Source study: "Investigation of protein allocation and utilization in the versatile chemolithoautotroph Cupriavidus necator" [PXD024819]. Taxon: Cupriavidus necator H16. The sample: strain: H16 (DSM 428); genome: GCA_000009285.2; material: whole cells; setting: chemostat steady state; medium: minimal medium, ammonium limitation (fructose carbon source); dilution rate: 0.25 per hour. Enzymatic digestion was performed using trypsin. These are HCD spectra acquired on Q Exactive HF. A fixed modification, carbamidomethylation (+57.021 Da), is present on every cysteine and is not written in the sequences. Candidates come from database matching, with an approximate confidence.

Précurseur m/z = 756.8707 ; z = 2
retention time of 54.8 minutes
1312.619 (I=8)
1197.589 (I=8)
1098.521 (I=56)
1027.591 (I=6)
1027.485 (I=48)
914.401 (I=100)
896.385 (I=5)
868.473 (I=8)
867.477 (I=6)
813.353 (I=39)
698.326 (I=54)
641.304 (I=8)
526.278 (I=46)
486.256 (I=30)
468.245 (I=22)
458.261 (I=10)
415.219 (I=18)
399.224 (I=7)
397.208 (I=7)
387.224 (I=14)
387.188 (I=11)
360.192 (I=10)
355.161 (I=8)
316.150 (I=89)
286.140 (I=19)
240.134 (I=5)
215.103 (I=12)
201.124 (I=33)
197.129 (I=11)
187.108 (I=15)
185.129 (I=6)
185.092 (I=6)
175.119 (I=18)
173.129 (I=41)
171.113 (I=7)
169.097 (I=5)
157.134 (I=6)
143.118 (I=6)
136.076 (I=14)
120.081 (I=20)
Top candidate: SLDVAITN[Deamidated]GN[Deamidated]GFFR (99%)
Formula: C67H101N17O23 | Calculated mass: 1511.7256 Da | Backbone bonds with an ion: 10 of 13 | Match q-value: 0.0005 | From protein: Flagellar hook protein FlgE (flgE, Q0K4K9) | Position in protein: 72-85 | Neutral mass: 1511.727 Da | Order taken from the database: S1-L2, G11-F13
Annotation:
120.08 → imm F
143.12 → int. VA-CO
157.13 → int. AI-CO
171.11 → int. VA
173.13 → a2
175.12 → y1
185.13 → int. AI
187.11 → int. DV-CO
201.12 → b2
215.10 → int. DV
286.14 → int. DVA
316.15 → b3
387.19 → int. ITN[Deamidated]G
387.22 → a4
397.21 → b4-H2O
399.22 → int. LDVA
415.22 → b4
458.26 → a5
468.25 → b5-H2O
486.26 → b5
526.28 → y4
641.30 → y5
698.33 → y6
813.35 → y7
896.39 → y8-H2O
914.40 → y8
1027.49 → y9
1098.52 → y10
1197.59 → y11
1312.62 → y12